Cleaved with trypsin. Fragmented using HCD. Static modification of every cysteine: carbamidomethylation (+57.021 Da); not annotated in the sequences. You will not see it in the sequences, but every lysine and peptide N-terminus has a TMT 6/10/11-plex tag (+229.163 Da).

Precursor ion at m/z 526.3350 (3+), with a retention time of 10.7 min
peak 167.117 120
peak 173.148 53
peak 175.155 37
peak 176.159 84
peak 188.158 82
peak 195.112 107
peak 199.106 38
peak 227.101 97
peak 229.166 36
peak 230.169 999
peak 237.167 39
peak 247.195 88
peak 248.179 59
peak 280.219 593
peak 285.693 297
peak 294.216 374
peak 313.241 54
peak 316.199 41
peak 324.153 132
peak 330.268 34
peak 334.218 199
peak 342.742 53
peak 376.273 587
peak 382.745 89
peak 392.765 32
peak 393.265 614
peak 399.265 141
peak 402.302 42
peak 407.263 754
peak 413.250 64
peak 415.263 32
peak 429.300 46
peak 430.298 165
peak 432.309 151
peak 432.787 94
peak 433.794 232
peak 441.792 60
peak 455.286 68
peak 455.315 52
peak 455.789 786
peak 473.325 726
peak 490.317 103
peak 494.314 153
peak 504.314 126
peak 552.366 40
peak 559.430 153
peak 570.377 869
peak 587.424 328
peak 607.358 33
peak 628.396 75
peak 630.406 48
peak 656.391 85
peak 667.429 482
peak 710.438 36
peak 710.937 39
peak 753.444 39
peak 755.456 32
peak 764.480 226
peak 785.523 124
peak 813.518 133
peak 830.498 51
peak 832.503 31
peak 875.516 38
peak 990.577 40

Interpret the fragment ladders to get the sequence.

The precursor's neutral mass is 1575.983 Da, given m/z 526.3350 and charge 3+.

y series, C-terminal end first, starting from the mass of water plus a proton (19.018):
y1 376.273: +357.255 = K(+229.16)
y2 473.325: +97.052 = P
y3 570.377: +97.052 = P
y4 667.429: +97.052 = P
y5 764.480: +97.051 = P
y7 990.577: +226.097 = a gap (could be E + P, in either order)
End of the y ladder to MH+: 586.41 = K(+229.16) with the terminal +229.16

b series, reading in from the N-terminus, initial value a proton (1.007):
b1 587.424: +586.417 = K(+229.16) with the terminal +229.16
b3 813.518: +226.094 = a gap (could be E + P, in either order)

Combined: K(226.094 Da)PPPPK. These steps give only the mass of each gap.

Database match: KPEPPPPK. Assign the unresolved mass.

- PE: calculated 226.095, observed 226.094
Peptide mass: 1575.996 Da (calculated).

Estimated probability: 99%
Peak assignments:
167.12	internal PP-CO
195.11	internal PP
199.11	internal PE-CO
227.10	internal PE
230.17	intact tag
237.17	y2++
285.69	y3++
294.22	b1++
324.15	internal PEP
334.22	y4++
342.74	b2++
376.27	y1
382.75	y5++
407.26	b3++
455.32	y2-H2O
455.79	b4++
473.33	y2
504.31	b5++
552.37	y3-H2O
559.43	a1
570.38	y3
587.42	b1
667.43	y4
764.48	y5
785.52	a3
813.52	b3
875.52	y6-H2O
990.58	y7